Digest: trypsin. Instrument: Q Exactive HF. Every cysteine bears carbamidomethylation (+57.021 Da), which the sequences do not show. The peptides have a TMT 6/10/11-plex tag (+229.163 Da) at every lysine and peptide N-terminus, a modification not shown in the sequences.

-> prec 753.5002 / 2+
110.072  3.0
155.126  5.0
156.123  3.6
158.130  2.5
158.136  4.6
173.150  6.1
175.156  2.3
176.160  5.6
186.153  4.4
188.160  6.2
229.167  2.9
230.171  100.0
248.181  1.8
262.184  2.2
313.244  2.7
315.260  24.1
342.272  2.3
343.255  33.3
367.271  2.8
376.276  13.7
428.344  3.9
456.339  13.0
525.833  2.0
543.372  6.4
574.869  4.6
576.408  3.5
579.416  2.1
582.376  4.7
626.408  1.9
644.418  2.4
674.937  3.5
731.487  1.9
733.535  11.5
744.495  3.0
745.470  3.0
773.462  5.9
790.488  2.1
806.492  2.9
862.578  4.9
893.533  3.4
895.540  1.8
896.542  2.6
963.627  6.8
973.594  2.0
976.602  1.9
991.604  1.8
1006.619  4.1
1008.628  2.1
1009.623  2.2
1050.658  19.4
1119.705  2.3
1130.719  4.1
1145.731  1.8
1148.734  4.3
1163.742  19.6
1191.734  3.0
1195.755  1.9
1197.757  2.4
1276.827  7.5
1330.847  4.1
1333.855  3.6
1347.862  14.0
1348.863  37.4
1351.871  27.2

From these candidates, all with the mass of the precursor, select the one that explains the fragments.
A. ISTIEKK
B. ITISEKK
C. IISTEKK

Option C. Matches among the b and y ions: 9 for A, 9 for B and 14 for C.

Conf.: firm, 99%
Fragment ions: {"230.171": "cleaved tag", "343.255": "b1", "315.260": "a1", "1163.742": "y6", "1050.658": "y5", "376.276": "y1", "456.339": "b2", "733.535": "y2", "963.627": "y4", "543.372": "b3", "773.462": "b5", "862.578": "y3", "582.376": "y6^2", "1130.719": "b6", "428.344": "a2", "744.495": "prec-H2O^2", "745.470": "a5", "644.418": "b4", "525.833": "y5^2", "626.408": "b4-H2O", "1145.731": "y6-H2O"}